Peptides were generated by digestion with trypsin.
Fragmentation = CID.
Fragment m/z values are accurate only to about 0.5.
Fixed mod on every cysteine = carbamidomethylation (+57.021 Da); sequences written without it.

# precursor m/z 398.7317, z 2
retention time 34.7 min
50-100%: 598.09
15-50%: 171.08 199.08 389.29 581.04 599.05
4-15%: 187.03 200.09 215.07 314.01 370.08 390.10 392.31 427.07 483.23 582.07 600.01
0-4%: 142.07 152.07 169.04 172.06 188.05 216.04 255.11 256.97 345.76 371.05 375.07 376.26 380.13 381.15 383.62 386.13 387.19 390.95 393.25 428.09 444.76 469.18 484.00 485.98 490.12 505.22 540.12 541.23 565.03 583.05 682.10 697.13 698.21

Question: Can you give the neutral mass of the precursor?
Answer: Using (m/z − 1.00728) × 2, the mass is 795.449 Da.

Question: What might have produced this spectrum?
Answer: VVDLITH
Estimated confidence: 95%

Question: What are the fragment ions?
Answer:
171.08	a2
199.08	b2
256.97	y2
314.01	b3
370.08	y3
371.05	y3 M+1
389.29	prec-H2O++
427.07	b4
428.09	b4 M+1
483.23	y4
540.12	b5
598.09	y5
599.05	y5 M+1
697.13	y6

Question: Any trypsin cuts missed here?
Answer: Missed cleavages: none.

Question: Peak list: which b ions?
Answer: b2, b3, b4 and b5.

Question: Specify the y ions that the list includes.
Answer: y2, y3, y4, y5 and y6.

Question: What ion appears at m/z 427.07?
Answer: Assignment for m/z 427.07: b4, i.e. the first 4 residues (VVDL), charge 1+.